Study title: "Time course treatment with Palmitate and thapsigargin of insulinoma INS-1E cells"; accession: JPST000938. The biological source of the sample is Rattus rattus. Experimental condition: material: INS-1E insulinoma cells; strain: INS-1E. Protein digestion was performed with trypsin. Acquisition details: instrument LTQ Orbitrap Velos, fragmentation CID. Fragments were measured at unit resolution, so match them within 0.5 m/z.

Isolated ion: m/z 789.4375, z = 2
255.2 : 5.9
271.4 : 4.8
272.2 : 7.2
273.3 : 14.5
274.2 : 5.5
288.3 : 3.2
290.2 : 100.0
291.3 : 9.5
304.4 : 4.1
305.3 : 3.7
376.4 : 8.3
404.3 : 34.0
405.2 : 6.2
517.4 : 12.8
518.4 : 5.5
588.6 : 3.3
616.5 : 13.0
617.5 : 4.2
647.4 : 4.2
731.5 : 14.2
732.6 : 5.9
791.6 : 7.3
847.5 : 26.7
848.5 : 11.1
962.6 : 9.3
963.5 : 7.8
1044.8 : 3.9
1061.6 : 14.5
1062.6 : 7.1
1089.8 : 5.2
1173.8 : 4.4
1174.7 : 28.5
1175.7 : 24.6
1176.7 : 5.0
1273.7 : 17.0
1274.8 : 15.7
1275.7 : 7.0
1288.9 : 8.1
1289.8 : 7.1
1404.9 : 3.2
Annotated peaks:
y2 +DR 290.2
y3 +D 405.2
y5 +LE 647.4
y7 +SL 847.5
y8 +D 962.6
y9 +V 1061.6
y10 +L 1174.7
b1 +[+304.2054]-V 404.3
b2 +L 517.4
b3 +V 616.5
b4 +D 731.5
b7 +SLL 1044.8
b8 +E 1173.8
b9 +D 1288.9
y2-H2O 272.2
a1 376.4
a3 588.6
b2 isotope 518.4
b3 isotope 617.5
b4 isotope 732.6
y7 isotope 848.5
y9 isotope 1062.6
y10 isotope 1175.7
b9 isotope 1289.8
ID: [+304.2054]-VLVDSLLEDDR [0.99]
PTMs: an iTRAQ 8-plex tag on the N-terminus; Calculated monoisotopic mass: 1576.8615 Da; Mass error: -0.7 ppm; Backbone bonds with an ion: 8 of 10; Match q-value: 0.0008; Measured neutral mass: 1576.860 Da; Residues the ladder does not order: S5-L6, D10-R11